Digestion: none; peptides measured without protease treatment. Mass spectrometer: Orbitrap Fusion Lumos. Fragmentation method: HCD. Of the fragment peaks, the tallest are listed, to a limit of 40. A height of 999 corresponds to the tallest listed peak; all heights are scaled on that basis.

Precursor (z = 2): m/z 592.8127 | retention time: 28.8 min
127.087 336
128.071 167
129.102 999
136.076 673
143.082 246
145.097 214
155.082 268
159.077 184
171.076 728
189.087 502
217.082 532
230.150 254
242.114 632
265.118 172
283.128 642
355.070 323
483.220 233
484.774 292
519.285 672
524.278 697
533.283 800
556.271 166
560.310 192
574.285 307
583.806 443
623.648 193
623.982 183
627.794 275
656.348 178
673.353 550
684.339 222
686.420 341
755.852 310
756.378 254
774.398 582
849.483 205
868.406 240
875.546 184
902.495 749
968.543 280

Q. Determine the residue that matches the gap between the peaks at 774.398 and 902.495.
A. Gap of 128.097 observed, consistent with residue mass 128.095 for lysine (K).

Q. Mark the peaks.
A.
283.128  y2+
968.543  y9+
484.774  y9++
217.082  b2+
574.285  b6+
673.353  b7+
774.398  b8+
902.495  b9+
533.283  b10++
265.118  y2-H2O+
556.271  b6-H2O+
524.278  b10-H2O++
189.087  a2+
583.806  prec-H2O++
159.077  GT internal
230.150  TK internal
136.076  imm Y

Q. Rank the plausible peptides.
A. SEGTKAVTKYT
Match probability: 99%

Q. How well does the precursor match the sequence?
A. Against the calculated m/z of 592.8115, the error is +2.0 ppm.

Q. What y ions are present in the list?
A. y2 and y9.

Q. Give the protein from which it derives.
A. Histone H2B type 3-B (H2BC26, Q8N257), residues 113 to 123; it is shared, with other genes numbering 15.

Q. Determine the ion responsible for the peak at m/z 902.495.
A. At m/z 902.495 the ion is b9+, which denotes the first 9 residues (SEGTKAVTK), charge 1+.